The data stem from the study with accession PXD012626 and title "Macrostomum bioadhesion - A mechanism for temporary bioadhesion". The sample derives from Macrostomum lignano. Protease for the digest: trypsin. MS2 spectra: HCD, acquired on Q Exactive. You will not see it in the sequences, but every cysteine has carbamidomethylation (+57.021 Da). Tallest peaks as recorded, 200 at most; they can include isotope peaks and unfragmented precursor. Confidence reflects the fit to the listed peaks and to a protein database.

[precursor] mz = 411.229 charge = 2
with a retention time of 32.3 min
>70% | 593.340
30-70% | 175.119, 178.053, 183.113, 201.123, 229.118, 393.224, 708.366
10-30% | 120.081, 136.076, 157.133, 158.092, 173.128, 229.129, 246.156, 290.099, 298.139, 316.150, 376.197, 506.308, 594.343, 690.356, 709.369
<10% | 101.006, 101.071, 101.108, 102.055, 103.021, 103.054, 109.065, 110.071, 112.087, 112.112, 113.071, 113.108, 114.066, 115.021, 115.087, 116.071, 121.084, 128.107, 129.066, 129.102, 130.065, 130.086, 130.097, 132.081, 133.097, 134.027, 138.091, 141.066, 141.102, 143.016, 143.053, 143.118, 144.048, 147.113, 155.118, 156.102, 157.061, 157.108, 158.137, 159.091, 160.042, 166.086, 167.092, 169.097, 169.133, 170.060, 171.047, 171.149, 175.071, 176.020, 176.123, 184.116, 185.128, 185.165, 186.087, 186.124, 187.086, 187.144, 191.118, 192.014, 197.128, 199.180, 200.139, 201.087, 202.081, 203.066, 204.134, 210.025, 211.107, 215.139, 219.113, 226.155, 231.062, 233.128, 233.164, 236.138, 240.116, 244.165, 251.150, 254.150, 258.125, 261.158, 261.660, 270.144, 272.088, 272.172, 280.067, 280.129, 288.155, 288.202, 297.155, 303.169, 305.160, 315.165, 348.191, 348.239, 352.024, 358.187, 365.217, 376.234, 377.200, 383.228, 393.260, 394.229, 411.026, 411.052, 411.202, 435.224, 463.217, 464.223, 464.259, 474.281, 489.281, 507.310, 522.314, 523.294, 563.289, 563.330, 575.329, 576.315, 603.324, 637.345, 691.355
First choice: LDSIFAR, probability 0.99
Mods: none
Molecular formula: C37H60N10O11
Calculated monoisotopic mass: 820.4443 Da
Bond coverage: 6 of 6
Precursor neutral mass: 820.443 Da
Annotation: 593.340 (y5) | 708.366 (y6) | 201.123 (a2) | 175.119 (y1) | 393.224 (y3) | 229.118 (b2) | 120.081 (imm. F) | 376.197 (y3-NH3) | 690.356 (y6-H2O) | 158.092 (y1-NH3) | 506.308 (y4) | 298.139 (b3-H2O) | 229.129 (y2-NH3) | 316.150 (b3) | 246.156 (y2) | 594.343 (y5 isotope) | 709.369 (y6 isotope) | 219.113 (FA internal) | 348.191 (SIF internal) | 112.087 (imm. R-NH3) | 191.118 (FA-CO internal) | 394.229 (y3 isotope) | 203.066 (DS internal) | 157.108 (y1-H2O) | 691.355 (y6-H2O isotope) | 575.329 (y5-H2O) | 261.158 (IF internal) | 463.217 (DSIF internal) | 233.164 (IF-CO internal) | 288.155 (a3) | 576.315 (y5-NH3) | 211.107 (b2-H2O) | 507.310 (y4 isotope) | 121.084 (imm. F isotope) | 176.123 (y1 isotope) | 377.200 (y3-NH3 isotope) | 175.071 (DS-CO internal) | 464.223 (DSIF internal isotope) | 489.281 (y4-NH3)